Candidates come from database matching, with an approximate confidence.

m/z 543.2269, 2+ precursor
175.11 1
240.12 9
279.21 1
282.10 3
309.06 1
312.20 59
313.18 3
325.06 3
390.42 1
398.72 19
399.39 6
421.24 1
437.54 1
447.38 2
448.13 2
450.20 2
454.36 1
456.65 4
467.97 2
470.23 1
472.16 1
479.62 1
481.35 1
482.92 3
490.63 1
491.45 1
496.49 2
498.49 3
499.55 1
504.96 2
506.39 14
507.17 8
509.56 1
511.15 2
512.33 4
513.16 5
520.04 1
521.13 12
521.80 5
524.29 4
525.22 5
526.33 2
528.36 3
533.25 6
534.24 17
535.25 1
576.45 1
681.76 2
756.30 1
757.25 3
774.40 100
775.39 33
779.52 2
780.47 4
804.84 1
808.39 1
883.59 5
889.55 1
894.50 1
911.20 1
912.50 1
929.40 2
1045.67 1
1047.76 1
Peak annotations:
ion	m/z
y6	774.40
b3 +SSD[Cation:Na]	312.20
b7	780.47
precursor-H2O^2+	534.24
y6 13C	775.39
What it could be:
#1 SSDPAWNMR + a sodium ion in place of a proton (+21.982 Da) (site open) 90%
Taxon: Serendipita vermifera
Neutral mass: 1084.439 Da

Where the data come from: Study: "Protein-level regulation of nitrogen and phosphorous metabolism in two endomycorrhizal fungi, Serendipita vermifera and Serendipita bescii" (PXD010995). The sample was obtained from Serendipita vermifera MAFF 305830. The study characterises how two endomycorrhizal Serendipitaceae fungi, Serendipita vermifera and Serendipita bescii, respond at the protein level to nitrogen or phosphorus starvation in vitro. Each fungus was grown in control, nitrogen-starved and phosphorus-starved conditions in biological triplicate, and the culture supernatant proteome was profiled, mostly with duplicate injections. Sample conditions: method: 2D LC-MS/MS, LTQ Orbitrap. Digestion was done with trypsin. MS2 resolution: low (0.5 m/z tolerance).